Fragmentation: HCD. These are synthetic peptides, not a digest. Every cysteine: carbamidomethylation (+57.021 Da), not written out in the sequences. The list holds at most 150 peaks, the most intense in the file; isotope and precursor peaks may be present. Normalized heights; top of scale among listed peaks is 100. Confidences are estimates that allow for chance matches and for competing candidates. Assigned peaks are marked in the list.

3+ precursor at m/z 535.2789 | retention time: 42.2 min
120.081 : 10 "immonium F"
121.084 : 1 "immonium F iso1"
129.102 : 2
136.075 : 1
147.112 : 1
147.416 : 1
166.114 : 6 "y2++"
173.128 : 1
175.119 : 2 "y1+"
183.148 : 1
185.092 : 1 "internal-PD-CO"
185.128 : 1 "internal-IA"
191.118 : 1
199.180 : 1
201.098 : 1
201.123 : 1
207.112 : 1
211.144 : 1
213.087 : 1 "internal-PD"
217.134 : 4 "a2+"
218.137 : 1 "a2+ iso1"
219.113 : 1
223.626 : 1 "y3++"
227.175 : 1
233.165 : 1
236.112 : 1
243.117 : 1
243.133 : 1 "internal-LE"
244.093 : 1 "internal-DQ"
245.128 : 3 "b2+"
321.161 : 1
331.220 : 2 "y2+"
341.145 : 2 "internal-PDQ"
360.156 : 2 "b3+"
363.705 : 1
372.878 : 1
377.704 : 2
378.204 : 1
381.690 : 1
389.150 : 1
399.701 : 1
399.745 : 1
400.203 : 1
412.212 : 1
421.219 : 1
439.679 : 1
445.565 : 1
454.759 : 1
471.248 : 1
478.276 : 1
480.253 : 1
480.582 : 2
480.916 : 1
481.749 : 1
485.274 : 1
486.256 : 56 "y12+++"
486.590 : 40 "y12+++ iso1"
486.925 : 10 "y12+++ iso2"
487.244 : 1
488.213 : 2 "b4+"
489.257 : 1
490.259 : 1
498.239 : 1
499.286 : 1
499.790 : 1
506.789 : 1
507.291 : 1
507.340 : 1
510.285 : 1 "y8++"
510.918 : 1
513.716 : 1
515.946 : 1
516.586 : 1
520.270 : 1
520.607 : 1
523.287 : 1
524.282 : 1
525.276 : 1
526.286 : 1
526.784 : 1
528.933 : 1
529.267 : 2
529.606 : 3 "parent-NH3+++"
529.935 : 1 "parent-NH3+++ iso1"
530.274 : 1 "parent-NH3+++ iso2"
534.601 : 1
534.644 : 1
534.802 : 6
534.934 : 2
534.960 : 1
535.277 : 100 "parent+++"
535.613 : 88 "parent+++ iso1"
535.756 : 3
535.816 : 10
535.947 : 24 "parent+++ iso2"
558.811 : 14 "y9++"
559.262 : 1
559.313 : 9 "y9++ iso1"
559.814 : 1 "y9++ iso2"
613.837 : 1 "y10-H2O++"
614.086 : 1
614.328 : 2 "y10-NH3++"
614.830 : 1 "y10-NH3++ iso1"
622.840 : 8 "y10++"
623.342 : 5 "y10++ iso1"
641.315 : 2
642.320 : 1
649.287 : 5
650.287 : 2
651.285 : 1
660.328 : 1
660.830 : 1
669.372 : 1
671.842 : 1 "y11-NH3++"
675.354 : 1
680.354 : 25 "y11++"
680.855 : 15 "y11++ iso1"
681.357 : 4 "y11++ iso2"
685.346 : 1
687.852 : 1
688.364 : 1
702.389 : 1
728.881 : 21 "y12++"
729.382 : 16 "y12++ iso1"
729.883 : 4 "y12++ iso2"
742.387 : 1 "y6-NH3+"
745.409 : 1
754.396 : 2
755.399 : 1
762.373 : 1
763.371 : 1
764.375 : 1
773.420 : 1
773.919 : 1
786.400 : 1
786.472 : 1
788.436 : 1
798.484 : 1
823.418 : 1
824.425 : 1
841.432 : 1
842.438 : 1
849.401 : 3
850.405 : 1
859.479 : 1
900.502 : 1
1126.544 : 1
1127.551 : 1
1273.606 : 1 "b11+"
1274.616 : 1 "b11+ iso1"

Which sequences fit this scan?
* FPDQPFIALEDRR (99%)